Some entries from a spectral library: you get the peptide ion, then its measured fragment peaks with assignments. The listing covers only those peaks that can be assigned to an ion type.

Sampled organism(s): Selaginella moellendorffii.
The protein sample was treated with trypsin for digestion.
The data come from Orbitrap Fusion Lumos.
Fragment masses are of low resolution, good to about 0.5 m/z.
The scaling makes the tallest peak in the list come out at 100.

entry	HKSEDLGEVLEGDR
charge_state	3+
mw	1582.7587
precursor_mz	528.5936
347.3:40 y(3)|448.9:51 b(8)(2+)|
476.3:79 y(4)|498.2:99 b(9)(2+)|
555.1:41 b(10)(2+)|589.4:100 y(5)|
590.5:30 y(5) iso1|705.7:22 b(13)(2+)
Match confidence: secure

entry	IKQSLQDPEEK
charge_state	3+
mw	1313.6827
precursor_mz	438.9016
276.4:20 y(2)|350.0:35 b(6)(2+)|
373.5:18 y(6)(2+)|407.5:66 b(7)(2+)|
429.7:100 y(7)(2+)|502.4:53 y(4)|
503.4:19 y(4) iso1|520.5:20 b(9)(2+)|
537.4:36 y(9)(2+)|570.6:20 b(5)|
601.7:68 y(10)(2+)|617.4:60 y(5)|
618.5:23 y(5) iso1|745.6:45 y(6)|
746.5:18 y(6) iso1
Match confidence: secure

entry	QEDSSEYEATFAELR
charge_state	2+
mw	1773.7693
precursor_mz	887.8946
488.4:12 y(4)|635.7:19 y(5)|
736.4:23 y(6)|807.8:28 y(7)|
808.7:18 y(7) iso1|839.6:13 b(7)|
879.1:100 precursor-18(2+)|936.7:31 y(8)|
937.8:13 y(8) iso1|1099.9:23 y(9)|
1100.8:19 y(9) iso1|1229.0:11 y(10)
Match confidence: secure

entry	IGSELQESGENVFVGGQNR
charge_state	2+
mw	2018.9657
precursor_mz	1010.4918
474.4:9 y(4)|531.4:43 y(5)|
630.5:24 y(6)|777.6:100 y(7)|
778.5:17 y(7) iso1|844.6:14 b(8)|
876.7:15 y(8)|990.8:44 y(9)|
991.8:25 y(9) iso1|1119.9:17 y(10)|
1144.7:13 b(11)|1176.9:24 y(11)|
1177.8:11 y(11) iso1|1243.9:38 b(12)|
1244.9:20 b(12) iso1|1263.8:49 y(12)|
1264.8:12 y(12) iso1|1390.9:15 b(13)|
1393.0:40 y(13)|1394.0:16 y(13) iso1|
1490.1:52 b(14)|1490.9:14 b(14) iso1|
1521.0:28 y(14)|1634.2:8 y(15)
Match confidence: secure